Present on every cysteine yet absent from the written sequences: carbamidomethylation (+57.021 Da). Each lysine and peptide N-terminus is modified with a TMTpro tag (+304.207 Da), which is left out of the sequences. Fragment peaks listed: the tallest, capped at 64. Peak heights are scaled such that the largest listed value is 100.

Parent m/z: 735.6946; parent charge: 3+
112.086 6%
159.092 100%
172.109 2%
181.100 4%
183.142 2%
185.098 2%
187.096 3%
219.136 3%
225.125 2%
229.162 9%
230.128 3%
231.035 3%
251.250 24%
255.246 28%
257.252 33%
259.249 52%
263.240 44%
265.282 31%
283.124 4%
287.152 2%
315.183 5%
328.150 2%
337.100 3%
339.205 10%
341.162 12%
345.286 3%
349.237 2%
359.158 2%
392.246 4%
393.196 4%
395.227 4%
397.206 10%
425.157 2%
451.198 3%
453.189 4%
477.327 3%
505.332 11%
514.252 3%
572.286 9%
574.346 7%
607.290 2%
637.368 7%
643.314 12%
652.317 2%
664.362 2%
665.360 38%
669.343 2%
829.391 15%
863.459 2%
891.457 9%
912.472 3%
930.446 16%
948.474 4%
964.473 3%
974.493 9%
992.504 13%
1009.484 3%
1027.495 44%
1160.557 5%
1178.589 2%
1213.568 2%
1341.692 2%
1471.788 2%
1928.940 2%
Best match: SLCPETWPTWAGRPQD (prob. 99%)
Precursor mass error: -1.2 ppm | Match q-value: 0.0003 | Source protein: Unconventional myosin-Ic (Myo1c, A0A8C2M4C8) | Residues: 677-692 | Protein's organism: Cricetulus griseus | Precursor neutral mass: 2204.062 Da | Order not fixed by the main ion series: P4-E5, G12-R13, P14-D16
Annotation:
y3+: 359.158
y5+: 572.286
y6+: 643.314
y7+: 829.391
y8+: 930.446
y9+: 1027.495
y9++: 514.252
y10+: 1213.568
y10++: 607.290
b1+: 392.246
b2+: 505.332
b3+: 665.360
b5+: 891.457
b6+: 992.504
b7+: 1178.589
y9-H2O+: 1009.484
b6-H2O+: 974.493
b7-H2O+: 1160.557
a2+: 477.327
a3+: 637.368
a5+: 863.459
internal PET: 328.150
internal PTWAGR: 669.343
R-NH3 immonium: 112.086
W immonium: 159.092

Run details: The sample was obtained from Cricetulus griseus. The sample: run type: fraction series; strain: CHO-K1 GS; material: cells; extract: tryptic peptides, high pH reversed-phase fraction; fraction: fraction 3. Protease for the digest: trypsin. Instrument of acquisition: timsTOF Pro.